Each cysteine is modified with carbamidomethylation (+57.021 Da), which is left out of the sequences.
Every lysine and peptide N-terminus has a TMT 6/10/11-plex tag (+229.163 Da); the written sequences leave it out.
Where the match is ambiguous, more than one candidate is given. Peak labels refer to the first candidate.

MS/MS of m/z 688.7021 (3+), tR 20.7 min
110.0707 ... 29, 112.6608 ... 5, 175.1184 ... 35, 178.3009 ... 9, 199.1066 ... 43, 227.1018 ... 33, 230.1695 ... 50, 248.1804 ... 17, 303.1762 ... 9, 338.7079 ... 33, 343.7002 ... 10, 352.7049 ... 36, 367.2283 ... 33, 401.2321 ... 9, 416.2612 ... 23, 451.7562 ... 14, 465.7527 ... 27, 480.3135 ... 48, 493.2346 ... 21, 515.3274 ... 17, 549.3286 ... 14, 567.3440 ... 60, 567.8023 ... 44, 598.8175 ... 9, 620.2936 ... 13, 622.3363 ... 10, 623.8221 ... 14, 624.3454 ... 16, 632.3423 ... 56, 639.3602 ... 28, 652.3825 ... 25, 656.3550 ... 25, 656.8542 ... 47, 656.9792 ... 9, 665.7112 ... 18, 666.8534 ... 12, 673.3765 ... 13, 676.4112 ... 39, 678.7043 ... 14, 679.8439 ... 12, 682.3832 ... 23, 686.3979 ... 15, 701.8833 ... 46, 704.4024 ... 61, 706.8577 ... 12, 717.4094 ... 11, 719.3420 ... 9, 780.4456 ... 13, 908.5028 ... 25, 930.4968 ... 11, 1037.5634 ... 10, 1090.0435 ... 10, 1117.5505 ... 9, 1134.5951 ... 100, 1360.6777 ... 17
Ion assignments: y1 +R at 175.1184 | y2 +Q at 303.1762 | y3 +I at 416.2612 | y4 +V at 515.3274 | y5 +H at 652.3825 | y6 +Q at 780.4456 | y7 +Q at 908.5028 | y9 +PE at 1134.5951 | y9²⁺ at 567.8023 | b1 +H at 367.2283 | b2 +L at 480.3135 | b3 +S at 567.3440 | b4 +H at 704.4024 | b4²⁺ at 352.7049 | b5²⁺ +P at 401.2321 | b6 +E at 930.4968 | b6²⁺ at 465.7527 | b10²⁺ at 706.8577 | b3-H2O at 549.3286 | b4-H2O at 686.3979 | b4-H2O²⁺ at 343.7002 | a4 at 676.4112 | int. PE-CO at 199.1066 | int. PE at 227.1018 | int. PEQQHV at 719.3420 | imm. H at 110.0707 | intact tag at 230.1695
Top hit: HLSHPEPEQQHVIQR
Match probability: 99%
Also possible: -
PTMs: only the fixed ones
Formula: C87[13C]4H143N28[15N]O26
Calculated mass: 2063.0864 Da
Precursor mass error: -0.9 ppm
Intensity explained: 61%
Bonds covered: 13 of 14
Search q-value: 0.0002
Precursor neutral mass: 2063.084 Da

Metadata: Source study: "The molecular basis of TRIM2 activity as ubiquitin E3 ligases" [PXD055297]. The study covers Homo sapiens and Mus musculus. Sample conditions: method: TMT isobaric labelling, high pH reversed-phase fractionation, nanoLC-MS/MS DDA; fraction: fraction 7. For digestion, trypsin was used. Fragmented by HCD.